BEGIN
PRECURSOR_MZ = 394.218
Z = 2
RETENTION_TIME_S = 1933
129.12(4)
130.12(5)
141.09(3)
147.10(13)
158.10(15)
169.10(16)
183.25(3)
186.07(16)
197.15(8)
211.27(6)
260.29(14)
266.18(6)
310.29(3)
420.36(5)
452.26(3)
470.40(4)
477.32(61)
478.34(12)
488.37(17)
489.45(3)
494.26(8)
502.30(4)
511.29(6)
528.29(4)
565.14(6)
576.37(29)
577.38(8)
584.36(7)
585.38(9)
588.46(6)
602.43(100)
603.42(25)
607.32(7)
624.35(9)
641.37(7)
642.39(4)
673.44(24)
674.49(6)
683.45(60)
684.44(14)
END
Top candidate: NANEVLK
Match probability: 0.99
Mods: none; Chemical formula: C33H58N10O12; Calculated monoisotopic mass: 786.4236 Da; Intensity explained: 54%; Observed mass: 786.421 Da
Assignments: 129.12 -> y1-H2O | 130.12 -> y1-NH3 | 147.10 -> y1 | 158.10 -> a2 | 169.10 -> b2-NH3 | 186.07 -> b2 | 260.29 -> y2 | 470.40 -> y4-H2O | 488.37 -> y4 | 489.45 -> y4 isotope | 511.29 -> b5-NH3 | 528.29 -> b5 | 584.36 -> y5-H2O | 585.38 -> y5-NH3 | 602.43 -> y5 | 603.42 -> y5 isotope | 624.35 -> b6-NH3 | 641.37 -> b6 | 673.44 -> y6 | 674.49 -> y6 isotope

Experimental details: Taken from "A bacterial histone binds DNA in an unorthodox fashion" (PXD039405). The peptides result from digestion with trypsin. Fragmentation = CID. Low-resolution MS/MS; allow 0.5 m/z on fragment masses.